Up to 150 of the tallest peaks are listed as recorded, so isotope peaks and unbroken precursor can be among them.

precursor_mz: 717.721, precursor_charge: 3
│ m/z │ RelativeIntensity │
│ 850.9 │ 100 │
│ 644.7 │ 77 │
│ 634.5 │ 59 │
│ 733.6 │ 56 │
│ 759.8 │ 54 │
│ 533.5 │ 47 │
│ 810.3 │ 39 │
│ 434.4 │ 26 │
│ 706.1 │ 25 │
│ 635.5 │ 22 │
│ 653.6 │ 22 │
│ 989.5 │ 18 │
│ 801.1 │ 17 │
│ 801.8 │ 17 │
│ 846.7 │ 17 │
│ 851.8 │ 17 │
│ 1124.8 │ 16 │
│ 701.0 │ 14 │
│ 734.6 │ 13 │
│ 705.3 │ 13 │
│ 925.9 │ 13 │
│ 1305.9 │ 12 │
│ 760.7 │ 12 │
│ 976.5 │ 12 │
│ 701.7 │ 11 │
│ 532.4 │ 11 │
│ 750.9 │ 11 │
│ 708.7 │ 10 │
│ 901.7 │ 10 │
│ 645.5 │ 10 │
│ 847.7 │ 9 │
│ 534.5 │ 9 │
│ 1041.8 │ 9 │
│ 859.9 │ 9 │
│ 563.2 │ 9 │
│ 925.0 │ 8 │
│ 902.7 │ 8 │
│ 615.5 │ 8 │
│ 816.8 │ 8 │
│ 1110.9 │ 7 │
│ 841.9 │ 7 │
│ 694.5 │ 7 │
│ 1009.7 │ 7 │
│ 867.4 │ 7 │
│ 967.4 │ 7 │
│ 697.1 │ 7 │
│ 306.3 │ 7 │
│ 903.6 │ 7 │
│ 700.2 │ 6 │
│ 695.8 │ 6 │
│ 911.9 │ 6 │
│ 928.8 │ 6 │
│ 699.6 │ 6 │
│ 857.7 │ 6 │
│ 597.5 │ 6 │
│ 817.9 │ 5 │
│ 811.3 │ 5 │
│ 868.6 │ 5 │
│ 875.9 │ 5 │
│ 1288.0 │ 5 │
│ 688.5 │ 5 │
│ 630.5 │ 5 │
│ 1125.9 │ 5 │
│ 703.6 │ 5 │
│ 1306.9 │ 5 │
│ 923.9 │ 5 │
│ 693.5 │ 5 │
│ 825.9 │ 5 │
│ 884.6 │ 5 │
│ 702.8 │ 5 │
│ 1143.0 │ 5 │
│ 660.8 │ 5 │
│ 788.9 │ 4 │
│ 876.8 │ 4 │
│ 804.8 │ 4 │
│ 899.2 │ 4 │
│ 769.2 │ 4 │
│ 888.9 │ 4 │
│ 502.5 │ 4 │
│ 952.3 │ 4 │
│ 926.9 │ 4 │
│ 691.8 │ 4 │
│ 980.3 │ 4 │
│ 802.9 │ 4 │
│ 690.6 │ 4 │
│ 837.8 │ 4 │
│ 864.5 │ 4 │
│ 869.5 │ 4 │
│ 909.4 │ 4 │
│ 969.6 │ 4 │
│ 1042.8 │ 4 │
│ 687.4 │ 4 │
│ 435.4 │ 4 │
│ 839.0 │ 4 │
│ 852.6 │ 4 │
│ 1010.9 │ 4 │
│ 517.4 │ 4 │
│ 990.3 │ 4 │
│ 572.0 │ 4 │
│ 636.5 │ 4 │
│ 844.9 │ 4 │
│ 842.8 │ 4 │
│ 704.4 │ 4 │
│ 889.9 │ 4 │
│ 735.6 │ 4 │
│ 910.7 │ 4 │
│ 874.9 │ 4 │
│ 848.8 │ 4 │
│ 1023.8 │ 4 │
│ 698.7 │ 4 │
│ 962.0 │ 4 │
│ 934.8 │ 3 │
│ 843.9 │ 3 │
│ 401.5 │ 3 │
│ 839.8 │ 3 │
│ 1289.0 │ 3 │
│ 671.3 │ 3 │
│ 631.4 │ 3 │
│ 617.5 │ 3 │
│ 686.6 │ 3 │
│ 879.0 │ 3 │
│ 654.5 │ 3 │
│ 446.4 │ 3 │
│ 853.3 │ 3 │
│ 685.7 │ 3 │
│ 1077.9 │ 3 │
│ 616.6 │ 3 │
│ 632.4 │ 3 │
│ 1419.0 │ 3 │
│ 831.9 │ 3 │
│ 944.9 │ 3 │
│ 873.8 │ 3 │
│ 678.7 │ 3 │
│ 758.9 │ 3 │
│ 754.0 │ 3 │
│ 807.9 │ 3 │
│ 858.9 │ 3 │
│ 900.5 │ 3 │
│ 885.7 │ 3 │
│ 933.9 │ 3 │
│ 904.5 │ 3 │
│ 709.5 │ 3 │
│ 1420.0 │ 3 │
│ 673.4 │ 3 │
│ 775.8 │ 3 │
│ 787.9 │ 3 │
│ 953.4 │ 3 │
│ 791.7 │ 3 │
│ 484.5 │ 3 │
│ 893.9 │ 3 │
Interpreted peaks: y2 +MR 306.3 | y3 +Q 434.4 | y4 +V 533.5 | y5 +T 634.5 | y6 +V 733.6 | y7 +L 846.7 | y8 +Y 1009.7 | y17++ 976.5 | b4 401.5 | b5 +T 502.5 | b6 +I 615.5 | b8 +NQ 857.7 | b10 +AL 1041.8 | b12 +TY 1305.9 | b12++ 653.6 | b14++ +LV 759.8 | b15++ +T 810.3 | b16++ +V 859.9 | b18++ +QM 989.5 | b6-H2O 597.5 | b11-H2O 1124.8 | b11-H2O++ 563.2 | b12-H2O++ 644.7 | b13-H2O++ 701.0 | b14-H2O++ 750.9 | b15-H2O++ 801.1 | b16-H2O++ 850.9 | y3 M+1 435.4 | y4 M+1 534.5 | b6 M+1 616.6 | y5 M+1 635.5 | y6 M+1 734.6 | y7 M+1 847.7 | y8 M+1 1010.9 | b10 M+1 1042.8 | b11-H2O M+1 1125.9 | b12 M+1 1306.9
Best match: VTEATINQALTYLVTVQMR
Conf.: 99%
Elemental formula: C94H159N25O30S
Calculated monoisotopic mass: 2150.1405 Da
Intensity explained: 56%
Backbone bonds with an ion: 14 of 18
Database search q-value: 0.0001
Precursor neutral mass: 2150.141 Da
Stretches of unproven order: V1-T2, E3-A4, N7-Q8, A9-L10

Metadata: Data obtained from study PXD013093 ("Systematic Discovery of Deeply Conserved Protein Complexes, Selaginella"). Sample: Selaginella moellendorffii. Sample details: run type: fraction series; material: green tissue; extract: native protein extract, size exclusion chromatography; fraction: SEC fraction 26. Peptides were produced with trypsin as the protease. Acquired on Orbitrap Fusion Lumos. Low-resolution MS/MS; allow 0.5 m/z on fragment masses.